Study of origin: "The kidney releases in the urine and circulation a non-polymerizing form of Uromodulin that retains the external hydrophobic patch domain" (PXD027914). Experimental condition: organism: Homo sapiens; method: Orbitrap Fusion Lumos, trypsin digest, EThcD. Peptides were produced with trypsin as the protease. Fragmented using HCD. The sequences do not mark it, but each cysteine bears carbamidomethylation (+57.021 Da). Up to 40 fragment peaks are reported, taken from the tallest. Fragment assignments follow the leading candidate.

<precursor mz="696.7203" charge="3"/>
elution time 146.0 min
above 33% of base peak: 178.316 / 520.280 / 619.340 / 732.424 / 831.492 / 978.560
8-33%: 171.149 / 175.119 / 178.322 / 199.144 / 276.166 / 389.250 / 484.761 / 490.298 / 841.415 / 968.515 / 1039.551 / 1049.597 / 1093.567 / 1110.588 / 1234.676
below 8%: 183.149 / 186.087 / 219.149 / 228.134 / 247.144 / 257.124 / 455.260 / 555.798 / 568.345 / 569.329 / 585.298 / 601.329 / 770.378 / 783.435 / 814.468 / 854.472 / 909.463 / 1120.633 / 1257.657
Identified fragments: 175.12 (y1+), 276.17 (y2+), 389.25 (y3+), 490.30 (y4+), 619.34 (y5+), 732.42 (y6+), 831.49 (y7+), 978.56 (y8+), 1049.60 (y9+), 1120.63 (y10+), 1234.68 (y11+), 199.14 (b2+), 455.26 (b5+), 568.35 (b6+), 783.44 (b8+), 854.47 (b9+), 968.52 (b10+), 1039.55 (b11+), 1110.59 (b12+), 1257.66 (b13+), 601.33 (y5-H2O+), 814.47 (y7-NH3+), 1093.57 (b12-NH3+), 171.15 (a2+), 186.09 (internal GQ), 219.15 (internal FV-CO), 228.13 (internal LN), 247.14 (internal FV), 257.12 (internal AGQ)
Proposed peptide: VVAGQLNTANAAFVLETLTR (prob. 99%)
PTMs: none; Molecular formula: C92H154N26O29; Calculated monoisotopic mass: 2087.1375 Da; Precursor mass error: +0.7 ppm; Intensity explained: 79%; Bonds covered: 15 of 19